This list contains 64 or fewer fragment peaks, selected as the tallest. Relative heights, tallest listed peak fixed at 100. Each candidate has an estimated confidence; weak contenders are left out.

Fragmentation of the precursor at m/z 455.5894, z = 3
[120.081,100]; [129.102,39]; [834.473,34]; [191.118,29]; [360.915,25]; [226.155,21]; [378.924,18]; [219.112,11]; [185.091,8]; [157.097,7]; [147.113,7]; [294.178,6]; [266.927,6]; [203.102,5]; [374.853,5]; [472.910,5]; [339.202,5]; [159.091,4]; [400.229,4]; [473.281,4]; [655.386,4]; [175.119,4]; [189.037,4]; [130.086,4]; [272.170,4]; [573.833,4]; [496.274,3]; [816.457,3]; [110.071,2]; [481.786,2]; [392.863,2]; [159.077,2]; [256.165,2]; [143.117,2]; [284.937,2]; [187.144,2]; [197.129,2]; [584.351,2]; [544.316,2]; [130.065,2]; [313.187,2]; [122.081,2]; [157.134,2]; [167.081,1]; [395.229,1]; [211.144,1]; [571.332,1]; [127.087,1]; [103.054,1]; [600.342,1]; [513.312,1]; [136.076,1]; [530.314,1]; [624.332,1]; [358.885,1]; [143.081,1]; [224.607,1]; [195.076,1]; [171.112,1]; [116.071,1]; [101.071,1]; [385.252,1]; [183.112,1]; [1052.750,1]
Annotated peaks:
F immonium 120.08
y1-H2O 129.10
y7 834.47
a2 191.12
int PK 226.16
b2 219.11
int SP 185.09
int SP-CO 157.10
y1 147.11
y2 294.18
int TT 203.10
int PLQ 339.20
y8-NH3^2 473.28
y1-NH3 130.09
y10^2 573.83
y4 496.27
y7-H2O 816.46
y8^2 481.79
int AS 159.08
int SPK 313.19
int SP-H2O 167.08
y3 395.23
int PL 211.14
y11-H2O^2 600.34
y9^2 530.31
y5 624.33
Q immonium 101.07
Matches: {"FASPKPLQTTFK": 0.99}
Theoretical neutral mass: 1363.7500 Da; Precursor error: -2.6 ppm; Share of listed intensity explained: 71%; Cleavages seen: 9 of 11; Residues whose order the peaks leave open: F1-A2, P6-L7

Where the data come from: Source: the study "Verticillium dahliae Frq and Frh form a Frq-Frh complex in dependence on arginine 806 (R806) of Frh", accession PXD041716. organism=Verticillium dahliae JR2. The sample: strain: JR2; material: mycelium; medium: simulated xylem medium; time: 2 days; extract: GFP pull-down eluate. The peptides result from digestion with trypsin. The peptides were measured on Q Exactive HF. Where isotope peaks gave a fragment's charge, it was converted to its singly charged m/z.